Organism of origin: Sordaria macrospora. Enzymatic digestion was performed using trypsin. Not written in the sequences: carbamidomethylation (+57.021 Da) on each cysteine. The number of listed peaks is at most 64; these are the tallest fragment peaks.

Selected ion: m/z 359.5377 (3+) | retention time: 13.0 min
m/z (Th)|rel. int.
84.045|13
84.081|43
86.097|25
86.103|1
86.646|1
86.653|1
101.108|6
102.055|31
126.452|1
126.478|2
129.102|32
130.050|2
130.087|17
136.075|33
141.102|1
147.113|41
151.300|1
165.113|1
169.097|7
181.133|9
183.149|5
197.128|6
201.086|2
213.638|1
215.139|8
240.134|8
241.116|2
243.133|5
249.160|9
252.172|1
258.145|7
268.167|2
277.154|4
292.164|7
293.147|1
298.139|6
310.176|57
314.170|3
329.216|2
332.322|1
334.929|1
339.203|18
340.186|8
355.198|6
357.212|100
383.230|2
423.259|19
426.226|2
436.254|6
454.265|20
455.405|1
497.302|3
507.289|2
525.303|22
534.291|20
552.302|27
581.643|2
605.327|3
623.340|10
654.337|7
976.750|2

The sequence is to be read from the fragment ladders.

Since the precursor at m/z 359.5377 has charge 3+, its neutral mass is 1075.591 Da.

The y series is read from the C-terminus and starts from water plus a proton (19.018):
y1 147.113: +128.095 = K
y2 310.176: +163.063 = Y
y3 423.259: +113.083 = L/I
y4 552.302: +129.043 = E
y5 623.340: +71.038 = A
Mass difference, last y ion to MH+: 453.26 = a gap, not read here

Start at 1.007 (a proton) and follow the b series from the N-terminus:
b2 258.145: +257.138 = maybe E + K, or R + T; order not shown
b3 357.212: +99.067 = V
b4 454.265: +97.053 = P
b5 525.303: +71.038 = A

So far the sequence reads (257.138 Da)VPAELYK, with masses in place of the unread parts. Each L may be isoleucine.

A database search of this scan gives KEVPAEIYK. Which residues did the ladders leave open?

- KE: calculated 257.138, observed 257.138
Whole peptide: calculated 1075.591 Da, measured 1075.591.

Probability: 99%
Matched peaks:
- 84.045: immonium E-H2O
- 84.081: immonium K-NH3
- 86.097: immonium L/I
- 101.108: a1
- 102.055: immonium E
- 129.102: y1-H2O
- 130.087: y1-NH3
- 136.075: immonium Y
- 141.102: internal PA-CO
- 147.113: y1
- 169.097: internal PA
- 197.128: internal VP
- 201.086: internal AE
- 215.139: internal EI-CO
- 240.134: b2-H2O
- 241.116: b2-NH3
- 243.133: internal EI
- 249.160: internal IY-CO
- 258.145: b2
- 268.167: internal VPA
- 277.154: internal IY
- 292.164: y2-H2O
- 293.147: y2-NH3
- 298.139: internal PAE
- 310.176: y2
- 314.170: internal AEI
- 329.216: a3
- 339.203: b3-H2O
- 340.186: b3-NH3
- 357.212: b3
- 423.259: y3
- 436.254: b4-H2O
- 454.265: b4
- 507.289: b5-H2O
- 525.303: b5
- 534.291: y4-H2O
- 552.302: y4
- 605.327: y5-H2O
- 623.340: y5